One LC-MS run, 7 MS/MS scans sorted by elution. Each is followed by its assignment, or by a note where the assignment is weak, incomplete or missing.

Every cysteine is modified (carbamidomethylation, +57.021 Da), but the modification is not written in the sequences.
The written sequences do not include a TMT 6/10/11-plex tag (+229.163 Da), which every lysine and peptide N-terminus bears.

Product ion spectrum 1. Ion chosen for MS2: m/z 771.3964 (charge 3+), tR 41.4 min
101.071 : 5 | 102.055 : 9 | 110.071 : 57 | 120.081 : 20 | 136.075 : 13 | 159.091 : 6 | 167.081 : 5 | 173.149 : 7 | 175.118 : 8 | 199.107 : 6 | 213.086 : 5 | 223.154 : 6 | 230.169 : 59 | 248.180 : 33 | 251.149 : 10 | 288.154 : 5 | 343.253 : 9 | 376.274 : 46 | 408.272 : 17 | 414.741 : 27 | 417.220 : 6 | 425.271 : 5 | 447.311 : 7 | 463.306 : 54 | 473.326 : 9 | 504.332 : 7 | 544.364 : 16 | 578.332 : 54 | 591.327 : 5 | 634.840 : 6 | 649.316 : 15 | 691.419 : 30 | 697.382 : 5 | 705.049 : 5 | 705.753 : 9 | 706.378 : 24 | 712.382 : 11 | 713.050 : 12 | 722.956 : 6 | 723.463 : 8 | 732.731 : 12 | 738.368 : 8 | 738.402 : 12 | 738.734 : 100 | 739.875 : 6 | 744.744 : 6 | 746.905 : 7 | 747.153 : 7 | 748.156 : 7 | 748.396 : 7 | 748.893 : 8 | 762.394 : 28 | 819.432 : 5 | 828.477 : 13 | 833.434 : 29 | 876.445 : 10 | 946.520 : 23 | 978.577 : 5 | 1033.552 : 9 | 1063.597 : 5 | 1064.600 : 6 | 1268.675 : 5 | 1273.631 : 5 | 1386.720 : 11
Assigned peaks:
parent-H3PO4 3+	738.73
cleaved tag	230.17
H immonium	110.07
y2	463.31
y3	578.33
y1	376.27
y4	691.42
b6	833.43
b5	762.39
y5 2+	414.74
b7	946.52
b4	649.32
y5	828.48
b12-H3PO4	1386.72
int(LH)	251.15
b15-H3PO4 2+	876.45
b8	1033.55
y2-H2O 2+	223.15
y10-H3PO4 2+	634.84
y10-H3PO4	1268.68
b11-H3PO4	1273.63
y9-H3PO4 2+	591.33
Peptide: SMSNLAISGS[Phospho]NLHLN[Deamidated]SK
Chance of being right: 90%
Protein: Extended synaptotagmin-2-A isoform X1 (esyt2a, A0A8M2BIQ8)
Order not shown by the fragments: S1-N4, G9-L12

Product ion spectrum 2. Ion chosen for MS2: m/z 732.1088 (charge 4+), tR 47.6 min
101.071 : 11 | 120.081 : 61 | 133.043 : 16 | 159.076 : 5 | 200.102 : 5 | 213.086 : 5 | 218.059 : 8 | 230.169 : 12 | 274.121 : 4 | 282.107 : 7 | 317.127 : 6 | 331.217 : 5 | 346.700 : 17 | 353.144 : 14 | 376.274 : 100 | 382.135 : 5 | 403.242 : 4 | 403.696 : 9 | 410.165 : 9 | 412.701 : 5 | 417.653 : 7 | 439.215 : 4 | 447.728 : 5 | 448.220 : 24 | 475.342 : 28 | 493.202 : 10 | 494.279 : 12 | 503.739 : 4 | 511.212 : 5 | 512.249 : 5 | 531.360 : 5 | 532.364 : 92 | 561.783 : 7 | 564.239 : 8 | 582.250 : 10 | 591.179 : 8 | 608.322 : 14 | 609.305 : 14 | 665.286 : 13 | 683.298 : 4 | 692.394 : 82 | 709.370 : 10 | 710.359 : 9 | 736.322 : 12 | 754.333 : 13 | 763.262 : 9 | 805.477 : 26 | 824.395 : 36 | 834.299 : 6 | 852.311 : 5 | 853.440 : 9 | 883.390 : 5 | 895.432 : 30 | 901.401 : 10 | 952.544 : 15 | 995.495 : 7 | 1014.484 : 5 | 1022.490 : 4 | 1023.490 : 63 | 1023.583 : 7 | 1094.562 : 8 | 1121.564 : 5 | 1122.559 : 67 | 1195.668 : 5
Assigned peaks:
y1	376.27
y3	532.36
y4	692.39
b8	1122.56
b7	1023.49
F immonium	120.08
b5	824.40
b6	895.43
y2	475.34
y5	805.48
y4 2+	346.70
C(cam) immonium	133.04
y6	952.54
b3	608.32
cleaved tag	230.17
b2	494.28
Q immonium	101.07
b4	709.37
y15-H3PO4 2+	853.44
a8	1094.56
int(CG)	218.06
a7	995.50
y7	1023.58
int(CGV)	317.13
int(GT)	159.08
y9	1195.67
int(AQ)	200.10
int(PD)	213.09
b1	331.22
int(LC)	274.12
y5 2+	403.24
Peptide: TYNTN[Deamidated]AQVPDS[Phospho]AGTATAFLCGVK
Chance of being right: 70%
Other possibilities: TYN[Deamidated]TNAQVPDS[Phospho]AGTATAFLCGVK, probability 20%
Protein: Alkaline phosphatase (alpl, F1Q5B5)

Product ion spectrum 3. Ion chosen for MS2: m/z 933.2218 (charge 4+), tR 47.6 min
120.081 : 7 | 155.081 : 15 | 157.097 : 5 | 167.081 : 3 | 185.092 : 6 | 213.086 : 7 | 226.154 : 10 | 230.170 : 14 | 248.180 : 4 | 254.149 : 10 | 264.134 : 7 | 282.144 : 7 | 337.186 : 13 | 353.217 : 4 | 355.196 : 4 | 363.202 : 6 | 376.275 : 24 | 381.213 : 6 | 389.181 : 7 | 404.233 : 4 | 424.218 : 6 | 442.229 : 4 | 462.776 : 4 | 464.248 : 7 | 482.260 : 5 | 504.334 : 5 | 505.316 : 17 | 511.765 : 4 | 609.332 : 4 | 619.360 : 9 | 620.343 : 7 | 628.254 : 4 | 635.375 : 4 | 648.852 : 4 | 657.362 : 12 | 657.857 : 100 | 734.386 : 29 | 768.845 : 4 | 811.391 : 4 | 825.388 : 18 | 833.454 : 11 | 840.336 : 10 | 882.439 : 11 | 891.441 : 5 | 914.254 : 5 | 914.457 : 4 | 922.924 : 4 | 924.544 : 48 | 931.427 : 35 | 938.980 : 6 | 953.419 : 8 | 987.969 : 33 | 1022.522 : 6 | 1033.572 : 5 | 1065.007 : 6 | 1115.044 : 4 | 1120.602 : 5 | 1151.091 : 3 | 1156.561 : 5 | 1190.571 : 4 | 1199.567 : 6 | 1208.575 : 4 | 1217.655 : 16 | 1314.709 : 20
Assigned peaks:
y10 2+	657.86
b7-H3PO4	924.54
b14 2+	931.43
b15 2+	987.97
y4	734.39
y1	376.28
y10	1314.71
b12 2+	825.39
y2	505.32
y9	1217.66
int(PG)	155.08
cleaved tag	230.17
b14-H3PO4 2+	882.44
y5	833.45
int(PGV)	254.15
y3	620.34
int(SPP)	282.14
int(PD)	213.09
int(SPP-H2O)	264.13
int(PPSV)	381.21
b7	1022.52
b20-H2O 2+	1199.57
b15-H3PO4 2+	938.98
int(SP)	185.09
b17 2+	1065.01
int(PPSVT)	482.26
y7	1033.57
int(GV)	157.10
b19-NH3 2+	1156.56
y8	1120.60
y9 2+	609.33
int(PGVT)	355.20
y10-H2O 2+	648.85
b7-H3PO4 2+	462.78
b11 2+	768.85
int(PPCCL)	628.25
int(PGVTS)	442.23
b2	404.23
b20 2+	1208.58
b7 2+	511.77
int(SP-H2O)	167.08
Peptide: SSPLART[Phospho]PPCCLPDIPGVTSPPSVTVNN[Deamidated]EK
Chance of being right: 60%
Other possibilities: SSPLART[Phospho]PPCCLPDIPGVTSPPSVTVN[Deamidated]NEK, probability 30%
Protein: Eukaryotic translation initiation factor 4E-binding protein 1 (eif4ebp1, Q6PFS8)

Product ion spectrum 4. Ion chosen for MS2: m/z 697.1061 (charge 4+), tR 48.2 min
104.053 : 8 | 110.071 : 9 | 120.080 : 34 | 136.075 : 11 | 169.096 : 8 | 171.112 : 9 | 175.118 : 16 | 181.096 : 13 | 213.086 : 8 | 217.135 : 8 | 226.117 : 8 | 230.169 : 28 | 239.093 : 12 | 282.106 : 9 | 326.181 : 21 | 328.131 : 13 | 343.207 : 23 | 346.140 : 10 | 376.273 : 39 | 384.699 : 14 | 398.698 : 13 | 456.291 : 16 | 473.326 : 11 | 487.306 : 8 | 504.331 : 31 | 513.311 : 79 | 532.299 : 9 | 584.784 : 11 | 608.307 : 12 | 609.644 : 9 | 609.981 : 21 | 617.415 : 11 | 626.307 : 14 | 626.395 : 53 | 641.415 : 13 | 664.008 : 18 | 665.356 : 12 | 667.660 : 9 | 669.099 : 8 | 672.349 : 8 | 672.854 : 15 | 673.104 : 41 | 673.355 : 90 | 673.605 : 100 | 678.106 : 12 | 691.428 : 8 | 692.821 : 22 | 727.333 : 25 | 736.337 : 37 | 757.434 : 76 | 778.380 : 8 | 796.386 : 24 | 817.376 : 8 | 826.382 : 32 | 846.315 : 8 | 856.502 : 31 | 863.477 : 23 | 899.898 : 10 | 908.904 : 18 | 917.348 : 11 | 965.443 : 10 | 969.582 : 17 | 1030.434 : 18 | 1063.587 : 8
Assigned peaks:
y5	513.31
y7	757.43
y6	626.40
b11 2+	736.34
F immonium	120.08
b13-H2O 2+	826.38
y8	856.50
cleaved tag	230.17
b11-H2O 2+	727.33
b5	796.39
y3	343.21
b10 2+	692.82
y3-NH3	326.18
b14 2+	908.90
y9	969.58
y1	175.12
y4	456.29
b9-H2O 2+	626.31
b5 2+	398.70
int(PTM[Oxidation]-H2O)	328.13
b8 2+	584.78
b14-H2O 2+	899.90
int(PTM[Oxidation])	346.14
b15 2+	965.44
int(IG)	171.11
b5-H2O	778.38
int(PA)	169.10
M immonium	104.05
int(PQ)	226.12
Peptide: RGS[Phospho]SVPQFTN[Deamidated]SPTM[Oxidation]IVMIGLPAR
Chance of being right: 85%
Protein: 6-phosphofructo-2-kinase/fructose-2, 6-bisphosphatase isoform X1 (si:dkey-96f10.1, A0A8M1RL50)
Order not shown by the fragments: R1-V5, P6-F8, T9-N10, P12-M14, P21-A22

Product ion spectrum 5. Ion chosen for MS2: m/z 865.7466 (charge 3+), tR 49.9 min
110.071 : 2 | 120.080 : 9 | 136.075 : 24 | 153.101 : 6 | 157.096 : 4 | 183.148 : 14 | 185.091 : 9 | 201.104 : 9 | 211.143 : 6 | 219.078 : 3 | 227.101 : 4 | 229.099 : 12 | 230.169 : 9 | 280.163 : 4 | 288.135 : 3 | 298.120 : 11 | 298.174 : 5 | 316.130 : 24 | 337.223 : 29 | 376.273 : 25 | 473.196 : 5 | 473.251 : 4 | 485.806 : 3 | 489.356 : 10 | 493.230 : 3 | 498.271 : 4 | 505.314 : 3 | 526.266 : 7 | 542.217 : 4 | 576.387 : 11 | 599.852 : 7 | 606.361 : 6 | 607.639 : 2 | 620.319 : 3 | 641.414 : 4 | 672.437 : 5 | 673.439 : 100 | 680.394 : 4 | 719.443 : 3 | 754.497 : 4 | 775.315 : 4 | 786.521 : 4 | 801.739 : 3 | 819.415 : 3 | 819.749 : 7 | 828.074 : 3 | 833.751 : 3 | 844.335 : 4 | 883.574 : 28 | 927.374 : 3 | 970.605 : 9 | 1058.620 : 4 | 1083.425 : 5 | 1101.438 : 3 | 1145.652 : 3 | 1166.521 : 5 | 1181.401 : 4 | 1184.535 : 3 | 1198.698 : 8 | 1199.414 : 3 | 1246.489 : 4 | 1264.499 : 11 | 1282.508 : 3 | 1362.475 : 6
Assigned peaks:
y4	673.44
y4 2+	337.22
y6	883.57
y1	376.27
Y immonium	136.08
int(PI-CO)	183.15
y3	576.39
y2	489.36
cleaved tag	230.17
int(SP)	185.09
F immonium	120.08
y7	970.61
int(PI)	211.14
b10-H2O	1362.48
int(SPI)	298.17
b6-H3PO4	844.34
y5	786.52
b3-H3PO4	473.25
int(SP-CO)	157.10
b5	775.32
int(SPI-H2O)	280.16
b4-H3PO4	620.32
y7 2+	485.81
b9-H2O	1199.41
b10-H3PO4	1282.51
Peptide: SSS[Phospho]FGS[Phospho]TSSYPM[Oxidation]SPIPSIK at M+1
Chance of being right: 40%
Other possibilities: SS[Phospho]SFGS[Phospho]TSSYPM[Oxidation]SPIPSIK at M+1, probability 30%; S[Phospho]SSFGS[Phospho]TSSYPM[Oxidation]SPIPSIK at M+1, probability 20%
Protein: Plectin isoform X1 (plecb, A0A8M9PDC8)

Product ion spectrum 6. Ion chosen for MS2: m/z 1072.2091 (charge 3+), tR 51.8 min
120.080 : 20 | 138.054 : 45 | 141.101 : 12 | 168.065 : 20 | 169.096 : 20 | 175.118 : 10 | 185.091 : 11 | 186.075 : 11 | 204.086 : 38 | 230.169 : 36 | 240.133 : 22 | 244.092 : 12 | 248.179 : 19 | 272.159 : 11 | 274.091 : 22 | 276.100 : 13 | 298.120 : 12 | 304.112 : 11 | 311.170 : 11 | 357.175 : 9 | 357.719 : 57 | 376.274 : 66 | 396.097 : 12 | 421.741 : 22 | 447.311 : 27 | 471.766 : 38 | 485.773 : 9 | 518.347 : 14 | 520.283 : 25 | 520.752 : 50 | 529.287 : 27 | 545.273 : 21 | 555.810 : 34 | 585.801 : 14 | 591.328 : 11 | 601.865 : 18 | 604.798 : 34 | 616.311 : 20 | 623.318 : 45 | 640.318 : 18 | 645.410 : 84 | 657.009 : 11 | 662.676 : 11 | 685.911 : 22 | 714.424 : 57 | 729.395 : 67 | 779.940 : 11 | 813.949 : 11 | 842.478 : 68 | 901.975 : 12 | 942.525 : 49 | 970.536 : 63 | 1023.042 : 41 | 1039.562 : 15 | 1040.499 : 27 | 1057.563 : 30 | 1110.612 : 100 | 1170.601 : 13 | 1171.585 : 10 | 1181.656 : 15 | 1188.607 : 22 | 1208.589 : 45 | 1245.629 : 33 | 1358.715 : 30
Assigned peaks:
y9-H3PO4	1110.61
y4	645.41
b6	842.48
b5	729.40
y1	376.27
b7	970.54
y5-H3PO4 2+	357.72
y5-H3PO4	714.42
y7 2+	520.75
y7-H3PO4	942.53
y9	1208.59
y7-H3PO4 2+	471.77
cleaved tag	230.17
y9 2+	604.80
y9-H3PO4 2+	555.81
b8	1057.56
y7	1040.50
y2	447.31
int(AAP)	240.13
b3	545.27
int(AP)	169.10
b4	616.31
y10 2+	640.32
b8-H2O	1039.56
y10-H3PO4	1181.66
int(AP-CO)	141.10
int(PMS[Phospho])	396.10
int(TSD)	304.11
y10-H3PO4 2+	591.33
int(GIT)	272.16
int(AAPA)	311.17
Peptide: EADALLQSM[Oxidation]GITSDVSAAPAPMS[Phospho]PTAK at M+1
Chance of being right: 99%
Protein: Dynein, cytoplasmic 1, intermediate chain 2a (dync1i2a, E7F6H7)
Order not shown by the fragments: E1-D3, M9-A17, P19-A20, P21-S23, P24-T25

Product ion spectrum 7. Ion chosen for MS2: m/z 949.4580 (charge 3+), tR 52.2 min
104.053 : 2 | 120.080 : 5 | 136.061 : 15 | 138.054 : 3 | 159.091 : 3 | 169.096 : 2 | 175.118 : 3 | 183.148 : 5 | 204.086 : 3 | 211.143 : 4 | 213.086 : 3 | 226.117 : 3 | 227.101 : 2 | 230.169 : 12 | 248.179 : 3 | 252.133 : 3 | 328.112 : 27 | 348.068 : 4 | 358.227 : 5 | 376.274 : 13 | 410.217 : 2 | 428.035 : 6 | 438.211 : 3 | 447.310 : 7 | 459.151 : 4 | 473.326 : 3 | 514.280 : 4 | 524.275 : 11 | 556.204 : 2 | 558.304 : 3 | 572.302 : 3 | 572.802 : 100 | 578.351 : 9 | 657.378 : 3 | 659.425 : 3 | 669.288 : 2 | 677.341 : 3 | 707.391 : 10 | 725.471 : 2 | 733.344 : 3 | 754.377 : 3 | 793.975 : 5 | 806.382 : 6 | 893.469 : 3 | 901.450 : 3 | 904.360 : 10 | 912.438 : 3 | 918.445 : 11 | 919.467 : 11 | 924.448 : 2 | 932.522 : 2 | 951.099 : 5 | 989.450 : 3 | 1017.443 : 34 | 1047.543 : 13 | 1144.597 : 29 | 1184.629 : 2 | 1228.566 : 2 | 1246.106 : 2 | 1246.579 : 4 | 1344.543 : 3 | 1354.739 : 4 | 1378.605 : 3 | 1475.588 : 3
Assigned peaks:
y8 2+	572.80
b6	1017.44
y8	1144.60
int(PDD)	328.11
y1	376.27
y7	1047.54
cleaved tag	230.17
y7 2+	524.28
b6-H3PO4	919.47
b5	904.36
y4	707.39
y3	578.35
y2	447.31
b5-H3PO4	806.38
int(IP-CO)	183.15
b1	358.23
int(IP)	211.14
b3-H3PO4	514.28
b9-H3PO4	1246.58
y10	1354.74
b9	1344.54
y5	893.47
int(PPG)	252.13
b4-H3PO4	677.34
a6	989.45
int(PD)	213.09
int(PPGW)	438.21
W immonium	159.09
M immonium	104.05
Peptide: QSS[Phospho]YEIPDDM[Oxidation]PLPPGWEMAK at M+1
Chance of being right: 55%
Other possibilities: QS[Phospho]SYEIPDDM[Oxidation]PLPPGWEMAK at M+1, probability 40%
Protein: Transcriptional coactivator YAP1 (yap1, Q1L8J7)

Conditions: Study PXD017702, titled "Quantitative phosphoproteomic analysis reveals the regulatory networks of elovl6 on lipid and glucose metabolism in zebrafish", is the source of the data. The sample analysed here came from Danio rerio. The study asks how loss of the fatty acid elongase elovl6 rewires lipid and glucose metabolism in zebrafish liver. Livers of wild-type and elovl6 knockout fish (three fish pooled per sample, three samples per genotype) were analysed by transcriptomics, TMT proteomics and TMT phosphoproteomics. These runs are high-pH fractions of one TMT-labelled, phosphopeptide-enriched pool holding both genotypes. Sample details: material: liver; extract: IMAC phosphopeptide enrichment; tmt mix: wild type and elovl6 knockout livers. Enzyme used for proteolysis: trypsin. How were the spectra acquired? On Q Exactive Plus, using HCD.